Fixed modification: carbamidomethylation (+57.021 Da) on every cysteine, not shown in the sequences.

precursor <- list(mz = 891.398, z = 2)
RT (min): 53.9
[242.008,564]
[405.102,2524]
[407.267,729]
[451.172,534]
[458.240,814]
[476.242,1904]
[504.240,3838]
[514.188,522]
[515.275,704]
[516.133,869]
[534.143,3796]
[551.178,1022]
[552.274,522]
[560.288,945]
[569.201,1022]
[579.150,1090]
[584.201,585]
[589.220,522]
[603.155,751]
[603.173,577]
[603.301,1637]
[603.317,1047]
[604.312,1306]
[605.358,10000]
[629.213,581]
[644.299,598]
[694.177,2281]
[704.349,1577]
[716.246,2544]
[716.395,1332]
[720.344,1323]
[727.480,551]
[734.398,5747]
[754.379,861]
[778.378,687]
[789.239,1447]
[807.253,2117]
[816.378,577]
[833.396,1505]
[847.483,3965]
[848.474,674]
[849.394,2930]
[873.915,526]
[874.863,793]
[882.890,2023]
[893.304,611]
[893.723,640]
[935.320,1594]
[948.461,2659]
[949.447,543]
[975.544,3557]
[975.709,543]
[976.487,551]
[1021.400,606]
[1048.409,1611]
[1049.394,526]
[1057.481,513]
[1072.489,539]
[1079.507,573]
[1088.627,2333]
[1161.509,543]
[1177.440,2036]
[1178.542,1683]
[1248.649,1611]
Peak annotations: 407.27 (y3 +FIK), 605.36 (y5 +PT), 734.40 (y6 +E), 847.48 (y7 +L), 975.54 (y8 +Q), 1088.63 (y9 +I), 1248.65 (y10 +C), 405.10 (b3 +DCE), 534.14 (b4 +E), 694.18 (b5 +C), 807.25 (b6 +I), 935.32 (b7 +Q), 1048.41 (b8 +L), 1177.44 (b9 +E), 716.40 (y6-H2O), 516.13 (b4-H2O), 789.24 (b6-H2O), 882.89 (precursor-NH3++), 579.15 (CEEC internal)
Putative IDs:
* DCEECIQLEPTFIK	high, 99%
PTMs: only the fixed ones
Formula: C76H120N18O27S2
Monoisotopic mass: 1780.8012 Da
Neutral mass: 1780.781 Da

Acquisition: The sample: organism: Macaca fascicularis; material: sperm. enzyme=trypsin. The peptides were measured on timsTOF Pro.